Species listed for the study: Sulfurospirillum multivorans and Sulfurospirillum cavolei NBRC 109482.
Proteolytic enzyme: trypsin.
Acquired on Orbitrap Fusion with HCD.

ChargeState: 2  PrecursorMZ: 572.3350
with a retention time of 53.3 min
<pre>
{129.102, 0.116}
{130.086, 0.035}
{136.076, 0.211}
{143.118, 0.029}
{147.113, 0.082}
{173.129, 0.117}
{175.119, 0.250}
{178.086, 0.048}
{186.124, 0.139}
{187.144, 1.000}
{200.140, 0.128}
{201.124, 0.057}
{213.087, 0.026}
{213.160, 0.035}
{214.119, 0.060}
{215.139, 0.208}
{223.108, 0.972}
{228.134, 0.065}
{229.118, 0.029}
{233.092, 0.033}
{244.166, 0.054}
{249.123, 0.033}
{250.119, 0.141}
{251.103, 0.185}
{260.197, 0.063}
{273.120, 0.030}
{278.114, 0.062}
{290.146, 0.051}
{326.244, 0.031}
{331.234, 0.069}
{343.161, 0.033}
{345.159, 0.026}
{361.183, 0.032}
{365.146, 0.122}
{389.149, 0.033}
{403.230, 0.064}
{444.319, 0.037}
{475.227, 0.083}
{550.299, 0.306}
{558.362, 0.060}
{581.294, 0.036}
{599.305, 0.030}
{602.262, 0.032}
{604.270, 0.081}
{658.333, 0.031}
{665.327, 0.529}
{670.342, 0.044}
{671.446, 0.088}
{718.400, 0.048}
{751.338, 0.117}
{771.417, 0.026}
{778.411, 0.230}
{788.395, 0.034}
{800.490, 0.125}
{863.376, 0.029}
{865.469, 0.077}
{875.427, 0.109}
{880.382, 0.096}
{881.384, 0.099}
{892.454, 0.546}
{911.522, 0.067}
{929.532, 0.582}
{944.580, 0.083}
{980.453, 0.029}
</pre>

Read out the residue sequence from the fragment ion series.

The 2+ precursor at m/z 572.3350 corresponds to a neutral mass of 1142.655 Da.

y series, read from the C-terminus, starting from water plus a proton (19.018):
y1 147.113: +128.095 = K
y2 260.197: +113.084 = L/I
y3 331.234: +71.037 = A
y4 444.319: +113.085 = L/I
y5 558.362: +114.043 = N
y6 671.446: +113.084 = L/I
y7 800.490: +129.044 = E
y8 929.532: +129.042 = E
Taking the last y ion from MH+ leaves 214.13 = a gap that may be L/I + T (this step gives no order)

So far the sequence reads [gap 214.13]EELNLALK, with masses in place of the unread parts. Each L may be isoleucine.

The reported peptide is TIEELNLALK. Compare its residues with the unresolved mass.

Gap 214.13 -> TI (214.132)
Total: 1142.655 Da calculated, 1142.655 Da from the precursor.

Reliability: 99%
Assignments:
m/z 129.102: y1-H2O
m/z 130.086: y1-NH3
m/z 147.113: y1
m/z 187.144: a2
m/z 215.139: b2
m/z 260.197: y2
m/z 331.234: y3
m/z 444.319: y4
m/z 558.362: y5
m/z 671.446: y6
m/z 800.490: y7
m/z 911.522: y8-H2O
m/z 929.532: y8
Probable second peptide in the scan: SYNIDFIDR/2 at m/z 571.78, with y1 175.119, b2 251.103, y2 290.146, b3 365.146, y3 403.230, y4 550.299, y5 665.327, y6 778.411, y7 892.454